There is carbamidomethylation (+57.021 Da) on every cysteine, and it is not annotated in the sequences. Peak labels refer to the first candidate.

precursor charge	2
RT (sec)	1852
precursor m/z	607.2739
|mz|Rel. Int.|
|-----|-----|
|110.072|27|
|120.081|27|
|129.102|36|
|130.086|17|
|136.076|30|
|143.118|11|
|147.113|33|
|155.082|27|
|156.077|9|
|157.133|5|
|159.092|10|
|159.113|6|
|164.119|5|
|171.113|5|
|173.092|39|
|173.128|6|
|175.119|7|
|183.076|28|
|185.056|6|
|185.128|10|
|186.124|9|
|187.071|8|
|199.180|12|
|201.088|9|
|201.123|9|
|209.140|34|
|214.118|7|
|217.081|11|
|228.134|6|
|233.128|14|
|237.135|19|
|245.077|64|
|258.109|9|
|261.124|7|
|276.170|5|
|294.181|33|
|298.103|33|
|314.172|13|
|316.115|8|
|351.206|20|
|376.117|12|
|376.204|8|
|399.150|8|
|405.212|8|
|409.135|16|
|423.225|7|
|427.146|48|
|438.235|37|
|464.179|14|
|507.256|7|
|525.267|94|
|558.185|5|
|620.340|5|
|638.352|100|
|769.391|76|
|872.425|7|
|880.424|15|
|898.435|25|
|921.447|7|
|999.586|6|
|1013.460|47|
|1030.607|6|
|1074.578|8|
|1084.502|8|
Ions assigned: 147.113 y1 | 294.181 y2 | 351.206 y3 | 438.235 y4 | 525.267 y5 | 638.352 y6 | 769.391 y7 | 898.435 y8 | 1013.460 y9 | 1084.502 y10 | 201.088 b2 | 316.115 b3 | 129.102 y1-H2O | 130.086 y1-NH3 | 276.170 y2-H2O | 507.256 y5-H2O | 620.340 y6-H2O | 880.424 y8-H2O | 183.076 b2-H2O | 298.103 b3-H2O | 427.146 b4-H2O | 558.185 b5-H2O | 173.092 a2 | 173.128 int LS-CO | 187.071 int AD | 201.123 int LS | 217.081 int DE-CO | 245.077 int DE | 376.117 int DEM | 120.081 immonium F
Leading candidate: EADEMLSSGFK
Assignment confidence: firm
Other candidates: none
Precursor error: -0.0 ppm
Explained intensity: 69%
Cleavages seen: 10 of 10
Species: Saccharomyces cerevisiae
Specificity: one end was not made by the enzyme

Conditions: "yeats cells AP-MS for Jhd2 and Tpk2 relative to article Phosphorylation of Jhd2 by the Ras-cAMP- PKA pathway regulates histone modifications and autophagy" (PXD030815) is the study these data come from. Taxonomy: Saccharomyces cerevisiae. Sample details: material: affinity-purified protein complexes from cell lysate; medium: YPD rich medium; time: grown to OD600 1.0; extract: anti-FLAG or IgG bead affinity purification, on-bead trypsin digest. The protease here was trypsin. Note that the data were acquired on Q Exactive HF with HCD fragmentation.